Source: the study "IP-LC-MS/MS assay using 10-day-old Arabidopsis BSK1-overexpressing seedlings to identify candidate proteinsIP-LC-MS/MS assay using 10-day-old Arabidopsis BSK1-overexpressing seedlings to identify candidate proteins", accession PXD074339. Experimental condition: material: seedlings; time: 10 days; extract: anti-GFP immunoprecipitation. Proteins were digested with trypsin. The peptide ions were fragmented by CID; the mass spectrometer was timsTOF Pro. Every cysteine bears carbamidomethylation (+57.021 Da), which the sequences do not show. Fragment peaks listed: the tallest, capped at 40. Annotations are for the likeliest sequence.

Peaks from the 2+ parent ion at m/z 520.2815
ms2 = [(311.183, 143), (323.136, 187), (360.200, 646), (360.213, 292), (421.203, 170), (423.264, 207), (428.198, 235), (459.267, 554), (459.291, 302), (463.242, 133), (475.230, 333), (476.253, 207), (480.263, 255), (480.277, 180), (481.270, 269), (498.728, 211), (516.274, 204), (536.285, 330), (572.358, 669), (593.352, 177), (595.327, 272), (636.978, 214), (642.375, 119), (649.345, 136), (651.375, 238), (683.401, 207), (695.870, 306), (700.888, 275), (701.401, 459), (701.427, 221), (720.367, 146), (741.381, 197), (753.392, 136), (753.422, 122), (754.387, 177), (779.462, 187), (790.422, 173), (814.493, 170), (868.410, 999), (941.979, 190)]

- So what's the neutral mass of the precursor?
  1038.548 Da [(m/z − 1.00728) × 2].

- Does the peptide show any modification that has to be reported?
  Yes; cyclisation to pyroglutamate on the N-terminus.

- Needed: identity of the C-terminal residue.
  R, arginine.

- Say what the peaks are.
  y3 360.200, y4 459.267, y5 572.358, y6 701.401, y7 814.493, y6-18 683.401, b8-17 720.367

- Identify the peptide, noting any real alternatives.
  [-17.0265]-QGGLELVGQR, 99%

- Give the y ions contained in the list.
  y3, y4, y5, y6 and y7.